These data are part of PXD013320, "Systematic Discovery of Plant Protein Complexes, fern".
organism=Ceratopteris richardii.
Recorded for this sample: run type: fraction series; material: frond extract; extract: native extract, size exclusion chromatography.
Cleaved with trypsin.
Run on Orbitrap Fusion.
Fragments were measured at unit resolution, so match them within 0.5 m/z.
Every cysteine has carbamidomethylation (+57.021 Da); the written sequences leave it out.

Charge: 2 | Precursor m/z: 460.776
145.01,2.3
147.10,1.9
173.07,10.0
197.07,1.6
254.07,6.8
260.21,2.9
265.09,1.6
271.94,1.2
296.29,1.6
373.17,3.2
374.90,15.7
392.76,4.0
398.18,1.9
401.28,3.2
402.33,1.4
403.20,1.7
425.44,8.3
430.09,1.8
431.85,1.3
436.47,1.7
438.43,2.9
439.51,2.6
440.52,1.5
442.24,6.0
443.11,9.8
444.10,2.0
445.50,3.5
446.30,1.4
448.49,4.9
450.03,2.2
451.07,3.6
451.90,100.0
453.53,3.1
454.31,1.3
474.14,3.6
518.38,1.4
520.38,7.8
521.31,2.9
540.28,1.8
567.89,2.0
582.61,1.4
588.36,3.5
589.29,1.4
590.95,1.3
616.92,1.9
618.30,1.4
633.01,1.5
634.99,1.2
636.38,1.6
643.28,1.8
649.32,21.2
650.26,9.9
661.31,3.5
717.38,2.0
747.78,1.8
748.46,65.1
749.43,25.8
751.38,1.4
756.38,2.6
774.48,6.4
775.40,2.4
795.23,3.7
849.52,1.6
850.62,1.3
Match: ATVEFILK
Estimated confidence: 99%
Other contenders: -
Chemical formula: C44H73N9O12
Calculated mass: 919.5379 Da
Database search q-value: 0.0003
Protein: PPIase cyclophilin-type domain-containing protein (KP509_25G015100, A0A8T2RQX2)
Organism: Ceratopteris richardii
Observed mass: 919.537 Da
Residues the ladder does not order: F5-I6
Fragment ions: 145.01 = a2, 173.07 = b2, 254.07 = b3-18, 260.21 = y2, 374.90 = y6^2+, 401.28 = b4, 425.44 = y7^2+, 451.90 = precursor-18^2+, 520.38 = y4, 521.31 = y4 M+1, 649.32 = y5, 650.26 = y5 M+1, 661.31 = b6, 748.46 = y6, 749.43 = y6 M+1, 756.38 = b7-18, 774.48 = b7, 775.40 = b7 M+1